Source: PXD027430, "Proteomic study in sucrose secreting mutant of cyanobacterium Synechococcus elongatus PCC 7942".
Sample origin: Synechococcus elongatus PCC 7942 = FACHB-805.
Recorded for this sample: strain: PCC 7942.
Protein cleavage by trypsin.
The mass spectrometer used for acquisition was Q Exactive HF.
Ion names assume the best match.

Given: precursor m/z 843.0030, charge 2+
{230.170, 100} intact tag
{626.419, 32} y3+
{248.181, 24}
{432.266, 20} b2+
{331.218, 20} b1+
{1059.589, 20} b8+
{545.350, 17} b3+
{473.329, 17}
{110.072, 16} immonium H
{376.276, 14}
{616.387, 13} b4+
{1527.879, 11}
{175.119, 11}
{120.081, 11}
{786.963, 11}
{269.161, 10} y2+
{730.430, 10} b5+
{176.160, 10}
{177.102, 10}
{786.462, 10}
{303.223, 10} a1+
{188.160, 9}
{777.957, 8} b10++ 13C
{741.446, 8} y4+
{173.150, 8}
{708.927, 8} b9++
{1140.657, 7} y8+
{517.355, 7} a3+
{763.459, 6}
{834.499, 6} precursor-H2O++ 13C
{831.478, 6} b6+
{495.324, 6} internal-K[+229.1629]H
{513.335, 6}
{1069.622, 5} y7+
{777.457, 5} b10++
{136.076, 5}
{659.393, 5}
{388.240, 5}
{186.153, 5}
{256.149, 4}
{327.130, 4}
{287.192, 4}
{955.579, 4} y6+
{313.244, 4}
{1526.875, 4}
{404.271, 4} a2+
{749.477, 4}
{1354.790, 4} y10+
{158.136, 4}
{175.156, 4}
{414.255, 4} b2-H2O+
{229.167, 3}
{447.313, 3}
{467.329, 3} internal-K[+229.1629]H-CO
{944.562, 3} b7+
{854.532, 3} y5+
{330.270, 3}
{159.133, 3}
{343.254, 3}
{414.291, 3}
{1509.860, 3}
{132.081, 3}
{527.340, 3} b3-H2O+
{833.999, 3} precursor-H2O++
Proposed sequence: [+229.1629]-TTLANTLDK[+229.1629]HL (prob. 0.99)
Modifications: a TMT 6/10/11-plex tag on the N-terminus and a TMT 6/10/11-plex tag on K9 | Elemental formula: C69[13C]8H131N17[15N]2O22 | Calculated monoisotopic mass: 1683.9925 Da | Share of listed intensity explained: 61% | Cleavages seen: 10 of 10 | Protein's organism: Synechococcus elongatus | Observed mass: 1683.991 Da | Order taken from the database: none